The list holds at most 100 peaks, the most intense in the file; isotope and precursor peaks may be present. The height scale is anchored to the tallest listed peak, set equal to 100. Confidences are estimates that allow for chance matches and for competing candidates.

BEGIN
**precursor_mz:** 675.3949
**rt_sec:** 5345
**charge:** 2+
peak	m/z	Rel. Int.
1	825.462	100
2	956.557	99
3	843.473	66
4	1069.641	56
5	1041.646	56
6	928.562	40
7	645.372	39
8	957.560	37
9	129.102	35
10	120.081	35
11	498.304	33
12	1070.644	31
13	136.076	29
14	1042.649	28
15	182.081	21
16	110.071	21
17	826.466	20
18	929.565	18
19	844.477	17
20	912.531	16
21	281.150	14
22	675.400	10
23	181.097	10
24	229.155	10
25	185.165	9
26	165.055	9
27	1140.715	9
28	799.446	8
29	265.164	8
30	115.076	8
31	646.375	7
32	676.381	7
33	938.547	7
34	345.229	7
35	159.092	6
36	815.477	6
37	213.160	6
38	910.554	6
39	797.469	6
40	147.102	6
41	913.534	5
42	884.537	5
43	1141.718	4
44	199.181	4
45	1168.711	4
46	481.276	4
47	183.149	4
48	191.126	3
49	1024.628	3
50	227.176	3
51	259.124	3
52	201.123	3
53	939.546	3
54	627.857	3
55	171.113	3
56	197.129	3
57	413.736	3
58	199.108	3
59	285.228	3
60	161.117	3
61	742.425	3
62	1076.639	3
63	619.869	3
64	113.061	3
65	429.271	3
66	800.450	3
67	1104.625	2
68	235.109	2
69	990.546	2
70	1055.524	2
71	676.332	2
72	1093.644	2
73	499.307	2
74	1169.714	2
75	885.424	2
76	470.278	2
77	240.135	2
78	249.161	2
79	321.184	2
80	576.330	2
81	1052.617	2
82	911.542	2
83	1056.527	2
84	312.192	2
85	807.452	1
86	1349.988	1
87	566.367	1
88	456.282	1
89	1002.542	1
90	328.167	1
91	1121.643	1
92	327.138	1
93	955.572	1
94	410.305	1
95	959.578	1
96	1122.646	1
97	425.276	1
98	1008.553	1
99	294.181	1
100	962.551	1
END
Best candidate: RLLDFPTLLVY [99%]
Elemental formula: C66H104N14O16; Theoretical neutral mass: 1348.7755 Da; Explained intensity: 77%; Backbone bonds with an ion: 7 of 10; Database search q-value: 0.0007; Species: Homo sapiens; Precursor neutral mass: 1348.775 Da
Ions assigned: 120.081 imm F | 136.076 imm Y | 171.113 int. PT-CO | 181.097 int. PT-H2O | 182.081 y1 | 185.165 int. LV-CO | 199.108 int. PT | 199.181 int. LL-CO | 213.160 int. LV | 227.176 int. LL | 281.150 y2 | 294.181 int. PTL-H2O | 312.192 int. PTL | 425.276 int. PTLL | 481.276 b4-NH3 | 498.304 b4 | 499.307 b4 13C | 645.372 b5 | 646.375 b5 13C | 675.400 p(2+) | 742.425 b6 | 815.477 a7 | 825.462 b7-H2O | 826.466 b7-H2O 13C | 843.473 b7 | 844.477 b7 13C | 928.562 a8 | 929.565 a8 13C | 938.547 b8-H2O | 939.546 b8-H2O 13C | 956.557 b8 | 957.560 b8 13C | 1041.646 a9 | 1042.649 a9 13C | 1052.617 b9-NH3 | 1069.641 b9 | 1070.644 b9 13C | 1140.715 a10 | 1141.718 a10 13C | 1168.711 b10 | 1169.714 b10 13C

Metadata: The sample analysed here came from Homo sapiens. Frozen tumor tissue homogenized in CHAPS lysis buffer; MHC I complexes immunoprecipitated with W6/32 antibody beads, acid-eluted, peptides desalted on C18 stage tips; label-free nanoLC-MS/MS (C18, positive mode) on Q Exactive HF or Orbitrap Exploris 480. Sample conditions: material: lung tumor tissue; clinical group: non-small cell lung carcinoma; extract: MHC class I immunoprecipitation (W6/32), eluted peptides. The peptides were not produced by a protease digestion step.